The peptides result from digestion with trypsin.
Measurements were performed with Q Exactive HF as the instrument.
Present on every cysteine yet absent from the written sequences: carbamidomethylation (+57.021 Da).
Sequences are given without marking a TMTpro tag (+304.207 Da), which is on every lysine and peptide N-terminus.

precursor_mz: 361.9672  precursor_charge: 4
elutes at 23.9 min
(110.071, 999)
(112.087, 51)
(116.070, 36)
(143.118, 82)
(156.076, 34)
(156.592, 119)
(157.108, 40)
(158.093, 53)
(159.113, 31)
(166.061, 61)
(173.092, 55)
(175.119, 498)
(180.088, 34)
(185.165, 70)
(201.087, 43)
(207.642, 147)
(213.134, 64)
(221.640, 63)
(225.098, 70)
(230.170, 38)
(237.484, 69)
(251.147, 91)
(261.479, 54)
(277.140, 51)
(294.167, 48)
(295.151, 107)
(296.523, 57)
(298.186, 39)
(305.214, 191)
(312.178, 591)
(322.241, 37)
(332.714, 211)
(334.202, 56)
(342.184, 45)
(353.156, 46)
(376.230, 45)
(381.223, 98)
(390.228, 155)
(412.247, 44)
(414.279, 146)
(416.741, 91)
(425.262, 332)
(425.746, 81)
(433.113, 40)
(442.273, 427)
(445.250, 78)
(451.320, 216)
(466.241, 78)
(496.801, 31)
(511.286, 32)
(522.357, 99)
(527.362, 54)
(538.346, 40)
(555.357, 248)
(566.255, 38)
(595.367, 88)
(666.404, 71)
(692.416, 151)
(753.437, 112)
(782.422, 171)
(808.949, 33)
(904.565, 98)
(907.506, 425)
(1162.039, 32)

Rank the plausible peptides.
HLHSAGIIHR [high, 99%]

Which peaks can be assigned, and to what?
175.119 [y(1)], 312.178 [y(2)], 156.592 [y(2)^2], 425.262 [y(3)], 213.134 [y(3)^2], 538.346 [y(4)], 595.367 [y(5)], 298.186 [y(5)^2], 666.404 [y(6)], 753.437 [y(7)], 442.273 [b(1)], 221.640 [b(1)^2], 555.357 [b(2)], 692.416 [b(3)], 390.228 [b(4)^2], 425.746 [b(5)^2], 907.506 [b(6)], 157.108 [y(1)-H2O], 158.093 [y(1)-NH3], 294.167 [y(2)-H2O], 295.151 [y(2)-NH3], 381.223 [b(4)-H2O^2], 416.741 [b(5)-H2O^2], 445.250 [b(6)-H2O^2], 414.279 [a(1)], 527.362 [a(2)], 225.098 [int(HS)], 353.156 [int(HSAG)], 110.071 [immonium H], 112.087 [immonium R-NH3], 305.214 [cleaved tag]

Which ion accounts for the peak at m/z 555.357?
For m/z 555.357, the assignment is b(2): the first 2 residues (HL), charge 1+.

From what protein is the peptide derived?
Mitogen-activated protein kinase 8 (Mapk8, P49185), residues 141 to 150; it is shared, with other genes numbering 3.

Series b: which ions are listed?
b1, b2, b3, b4, b5 and b6.

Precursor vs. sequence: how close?
theoretical_mz=361.9669; error=+0.9 ppm.